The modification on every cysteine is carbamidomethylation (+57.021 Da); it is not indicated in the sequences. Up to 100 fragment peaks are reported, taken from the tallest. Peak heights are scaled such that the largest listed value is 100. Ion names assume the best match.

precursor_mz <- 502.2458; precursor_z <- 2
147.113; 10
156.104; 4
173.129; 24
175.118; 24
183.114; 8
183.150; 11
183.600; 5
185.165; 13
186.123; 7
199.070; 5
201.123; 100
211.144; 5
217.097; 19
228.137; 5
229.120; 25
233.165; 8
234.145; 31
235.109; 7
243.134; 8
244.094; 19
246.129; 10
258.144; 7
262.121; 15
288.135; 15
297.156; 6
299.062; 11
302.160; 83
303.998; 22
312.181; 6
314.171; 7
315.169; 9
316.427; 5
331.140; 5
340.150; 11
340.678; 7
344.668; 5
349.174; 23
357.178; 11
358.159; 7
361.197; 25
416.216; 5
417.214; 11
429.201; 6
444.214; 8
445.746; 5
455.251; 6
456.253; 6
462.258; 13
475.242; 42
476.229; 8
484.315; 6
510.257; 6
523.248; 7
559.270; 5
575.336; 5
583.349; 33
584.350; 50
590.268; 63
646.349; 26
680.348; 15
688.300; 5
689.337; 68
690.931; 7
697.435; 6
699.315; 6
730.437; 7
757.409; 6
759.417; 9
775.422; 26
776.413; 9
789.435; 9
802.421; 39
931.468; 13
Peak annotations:
mz,ion
175.118,y1
340.150,b3-H2O
358.159,b3
361.197,y2
476.229,y3
510.257,b5-H2O
759.417,y6
Potential peptides:
1) EDLGLDWR (confidence 0.90)
Mods: none; Chemical formula: C44H66N12O15; Theoretical neutral mass: 1002.4771 Da; Error: -0.0 ppm; Explained intensity: 8%; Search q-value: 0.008; Protein match: Ubiquitin carboxyl-terminal hydrolase 19 (USP19, F1MUD4); Species: Bos taurus; Neutral mass: 1002.477 Da

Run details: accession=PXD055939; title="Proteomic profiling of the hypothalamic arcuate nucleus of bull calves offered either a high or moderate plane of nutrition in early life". Source organism: Bos taurus. Sample conditions: material: hypothalamic arcuate nucleus. Protease used: trypsin. Instrument: Q Exactive HF; fragmentation: HCD.